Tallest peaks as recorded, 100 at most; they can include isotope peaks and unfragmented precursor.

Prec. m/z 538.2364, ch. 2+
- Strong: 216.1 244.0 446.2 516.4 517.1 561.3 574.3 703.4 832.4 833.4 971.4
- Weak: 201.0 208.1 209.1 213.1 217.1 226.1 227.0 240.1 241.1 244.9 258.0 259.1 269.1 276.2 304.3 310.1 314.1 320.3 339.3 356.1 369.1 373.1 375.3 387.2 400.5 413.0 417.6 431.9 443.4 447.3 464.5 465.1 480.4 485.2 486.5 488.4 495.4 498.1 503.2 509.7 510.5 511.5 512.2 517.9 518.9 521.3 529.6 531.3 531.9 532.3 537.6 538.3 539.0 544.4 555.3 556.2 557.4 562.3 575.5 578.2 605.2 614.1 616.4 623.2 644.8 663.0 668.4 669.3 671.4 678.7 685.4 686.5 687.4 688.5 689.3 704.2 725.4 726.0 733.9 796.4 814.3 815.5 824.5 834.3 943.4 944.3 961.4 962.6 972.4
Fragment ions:
- y_2, 304.3
- y_3, 375.3
- y_4, 446.2
- y_5, 574.3
- y_6, 703.4
- y_7, 832.4
- y_8, 961.4
- b_2, 244.0
- b_3, 373.1
- y_6-H2O, 685.4
- y_7-H2O, 814.3
- y_8-H2O, 943.4
- b_2-H2O, 226.1
- b_3-NH3, 356.1
- b_4-NH3, 485.2
- a_2, 216.1
- y_4 13C, 447.3
- y_6 13C, 704.2
- y_7-H2O 13C, 815.5
- y_7 13C, 833.4
- y_8 13C, 962.6
Putative peptide: NEEEQAAER - near certain
Calculated mass: 1074.4578 Da | Intensity explained: 42% | Bond coverage: 7 of 8

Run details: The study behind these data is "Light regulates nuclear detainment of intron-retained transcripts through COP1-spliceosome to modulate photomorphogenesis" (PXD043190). Source organism: Arabidopsis thaliana. The sample: genotype: DCS6 overexpression (YFP tag); treatment: immunoprecipitation bait DCS6 (YFP tag). Proteins were cut into peptides with trypsin. Spectra were acquired by HCD fragmentation; the instrument was Orbitrap Fusion. Fragment tolerance: 0.5 m/z.